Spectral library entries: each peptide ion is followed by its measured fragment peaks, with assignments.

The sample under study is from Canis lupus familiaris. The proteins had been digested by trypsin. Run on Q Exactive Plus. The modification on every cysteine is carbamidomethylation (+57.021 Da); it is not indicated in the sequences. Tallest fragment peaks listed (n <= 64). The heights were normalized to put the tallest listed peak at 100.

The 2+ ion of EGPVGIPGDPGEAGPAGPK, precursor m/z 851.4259
127.086	3	int. GP-28
129.102	6	y1-18
143.118	4	int. GI-28
147.112	4	y1
155.081	9	int. GP
169.134	20	int. PV-28
171.112	5	int. GI
172.108	3	?
175.119	2	?
187.071	3	b2
197.128	6	int. PV
197.165	3	?
226.154	6	y2-18
244.165	3	y2
254.150	17	int. GPV
261.973	3	?
266.113	12	b3-18
270.108	7	int. PGD
271.176	3	?
284.124	7	b3
300.156	2	?
301.187	4	y3
311.171	3	int. GPVG
337.187	26	?
339.239	9	?
354.201	2	?
355.160	2	int. PGEA
355.198	7	y4-17
365.181	16	b4-18
367.233	3	int. PVGI
383.193	4	b4
394.209	8	?
396.261	6	?
411.225	2	?
412.222	7	a5
422.203	38	b5-18
423.260	5	?
424.257	4	?
440.214	21	b5
450.272	3	?
451.256	8	?
469.277	13	y5
475.227	2	?
508.283	5	?
525.303	13	a6
526.299	18	y6
553.299	13	b6
575.281	8	y13^2
580.276	3	?
588.309	7	?
597.336	15	y7
624.266	3	?
681.287	3	?
726.375	3	y8
781.416	10	?
783.400	2	y9
849.374	4	?
880.452	96	y10
906.397	5	?
995.483	3	y11
1052.498	5	y12
1131.536	2	y13-18
1149.554	100	y13
1319.658	7	y15
ID confidence: near certain

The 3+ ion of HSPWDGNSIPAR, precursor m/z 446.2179
102.055	8	?
110.072	30	immonium H
112.087	4	immonium R-17
120.081	4	?
127.050	4	?
129.066	3	?
129.102	9	?
130.065	16	?
136.076	7	?
140.070	3	?
141.102	5	int. PA-28
147.113	9	?
156.077	3	?
159.092	6	immonium W
167.056	14	?
167.081	6	int. SP-18
168.055	6	?
169.097	6	int. PA
172.072	6	int. GN
173.128	7	int. SI-28
175.119	52	y1
185.092	5	int. SP
186.124	4	?
195.076	9	?
197.103	4	a2
197.129	3	?
199.180	6	?
200.139	4	?
201.123	3	int. SI
213.087	4	?
224.065	5	?
225.043	4	?
225.098	26	b2
246.156	8	y2
254.619	3	b4^2
256.143	5	int. PW-28
259.074	11	?
284.140	5	int. PW
288.203	6	?
343.209	100	y3
359.028	31	?
360.029	94	?
372.160	3	?
399.165	5	int. PWD
430.089	4	?
430.278	7	?
456.294	9	y4
480.235	10	a4
494.200	4	?
501.313	11	?
508.233	5	b4
543.327	10	y5
570.227	3	int. PWDGN
609.386	3	?
614.398	11	?
623.256	4	b5
639.249	3	?
657.365	3	y6
662.267	5	b6-18
680.277	3	b6
706.439	5	?
794.316	4	b7
863.345	9	b8-18
881.349	3	b8
ID confidence: near certain

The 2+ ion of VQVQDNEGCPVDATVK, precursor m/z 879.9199
129.066	2	?
147.113	12	y1
155.082	3	?
169.134	4	int. PV-28
175.119	2	?
197.129	2	int. PV
200.139	7	a2
228.134	100	b2
244.092	6	int. QD
246.181	9	y2
270.108	3	int. DAT-18
288.119	2	int. DAT
312.155	8	int. PVD
327.202	14	b3
330.130	2	?
343.160	7	int. VQD
344.229	2	?
347.230	9	y3
356.193	3	int. QVQ
358.135	2	int. QDN
359.120	3	int. DNE
369.176	2	?
383.191	4	int. PVDA
393.250	4	?
417.163	3	?
418.265	18	y4
464.289	4	?
466.230	6	?
484.240	5	int. PVDAT
487.178	2	int. QDNE
488.198	6	?
503.260	3	?
533.293	16	y5
544.201	2	?
565.298	4	?
583.309	2	int. PVDATV
586.251	3	?
593.330	2	?
607.270	2	?
626.250	2	?
635.267	6	?
687.207	2	?
697.281	2	?
707.815	2	y13-18^2
729.414	42	y7
734.335	2	?
782.356	2	?
786.269	2	?
810.396	3	?
813.370	2	b7
862.421	2	?
889.448	6	y8
908.459	2	?
946.467	24	y9
1005.509	3	?
1062.524	5	?
1075.512	6	y10
1189.549	10	y11
1304.579	14	y12
1414.623	2	y13-18
1415.610	10	y13-17
1432.641	6	y13
1514.686	2	y14-17
1531.704	9	y14
ID confidence: near certain

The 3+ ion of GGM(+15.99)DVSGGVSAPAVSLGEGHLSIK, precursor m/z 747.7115
155.081	10	?
167.034	12	?
169.097	34	?
173.129	15	?
175.119	41	?
197.128	34	?
198.088	11	b3-64
201.123	14	?
202.082	13	int. SGG
215.139	15	?
226.119	16	?
229.118	12	?
240.134	10	int. APA
244.165	10	?
249.123	11	?
262.086	31	b3
263.070	16	?
268.166	18	int. PAV
273.156	16	?
274.092	35	?
283.140	11	?
301.151	11	int. VSGG
307.144	17	?
313.113	14	b4-64
314.113	20	?
316.133	10	?
327.167	11	int. SAPA
342.139	27	?
347.228	12	y3
377.112	51	b4
384.189	14	?
412.183	17	b5-64
430.179	10	?
441.211	13	?
448.184	29	a5
460.314	10	y4
470.337	14	?
476.180	11	b5
535.287	12	?
632.819	11	?
661.365	13	?
666.358	11	?
678.398	10	?
694.347	15	?
769.519	92	?
783.439	11	y7
807.383	11	?
839.567	18	?
840.455	61	y8
936.472	12	?
953.542	26	y9
961.520	14	?
972.604	20	?
1040.575	59	y10
1048.540	13	?
1052.130	10	?
1139.651	17	y11
1161.622	12	?
1210.685	12	y12
1212.158	12	?
1307.730	100	y13
1307.756	41	?
1423.674	10	?
1475.719	32	?
ID confidence: near certain

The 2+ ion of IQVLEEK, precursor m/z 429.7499
70.066	9	?
71.050	3	?
72.081	23	immonium V
73.047	10	?
74.061	1	?
84.081	9	immonium K-17
86.097	100	immonium L/I
91.058	10	?
101.071	2	immonium Q
101.108	1	immonium K
102.055	2	immonium E
110.072	6	?
114.073	1	?
120.081	3	?
129.102	32	y1-18
131.118	10	?
136.076	1	?
147.113	14	y1
157.076	1	?
157.097	3	?
167.055	10	?
171.112	2	?
175.119	4	?
185.071	1	?
185.165	8	int. VL-28
187.144	2	?
200.139	5	int. QV-28
201.087	1	?
213.160	5	int. VL
215.138	1	int. LE-28
218.150	2	?
225.043	2	?
226.119	3	?
228.113	3	?
228.135	2	int. QV
242.150	7	b2
243.133	3	int. LE
244.165	3	?
258.145	7	y2-18
259.093	2	int. EE
260.196	3	?
274.188	3	?
276.155	7	y2
317.219	4	?
341.220	1	b3
342.201	2	int. VLE
342.997	2	?
359.028	37	?
364.203	2	y6-18^2
372.176	1	int. LEE
385.317	2	?
387.188	7	y3-18
405.197	3	y3
518.282	6	y4
552.316	2	?
584.322	2	?
585.334	3	?
616.312	2	?
617.351	6	y5
728.383	4	y6-17
745.409	2	y6
ID confidence: near certain